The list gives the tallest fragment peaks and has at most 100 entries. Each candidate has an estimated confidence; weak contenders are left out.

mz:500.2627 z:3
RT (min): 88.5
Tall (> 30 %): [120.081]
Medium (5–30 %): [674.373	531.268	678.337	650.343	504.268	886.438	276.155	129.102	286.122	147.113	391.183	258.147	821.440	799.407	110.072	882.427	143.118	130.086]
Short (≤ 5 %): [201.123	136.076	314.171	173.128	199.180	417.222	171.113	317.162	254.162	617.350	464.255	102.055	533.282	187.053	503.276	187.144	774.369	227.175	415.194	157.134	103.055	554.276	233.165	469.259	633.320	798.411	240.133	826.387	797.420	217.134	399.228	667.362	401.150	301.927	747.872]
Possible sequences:
1. RPYNFFGILDEK (near certain)
Formula: C71H103N17O19; Calculated mass: 1497.7616 Da; Error: +3.1 ppm; Intensity explained: 78%; Cleavages seen: 10 of 11; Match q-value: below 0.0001; Precursor neutral mass: 1497.766 Da; Order not fixed by the main ion series: R1-P2
Ion assignments: immonium F = 120.081 | y6 = 674.373 | b4 = 531.268 | b5 = 678.337 | a5 = 650.343 | y4 = 504.268 | y2 = 276.155 | y1-18 = 129.102 | y1 = 147.113 | y3 = 391.183 | y2-18 = 258.147 | y7 = 821.440 | b7 = 882.427 | int(GI-28) = 143.118 | y1-17 = 130.086 | immonium Y = 136.076 | int(IL-28) = 199.180 | b3 = 417.222 | int(GI) = 171.113 | b2 = 254.162 | y5 = 617.350 | immonium E = 102.055 | a4 = 503.276 | int(IL) = 227.175 | int(GILD) = 399.228

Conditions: Derived from Mus musculus. Proteins were digested with trypsin. Fragmentation by HCD; spectra measured on Q Exactive HF.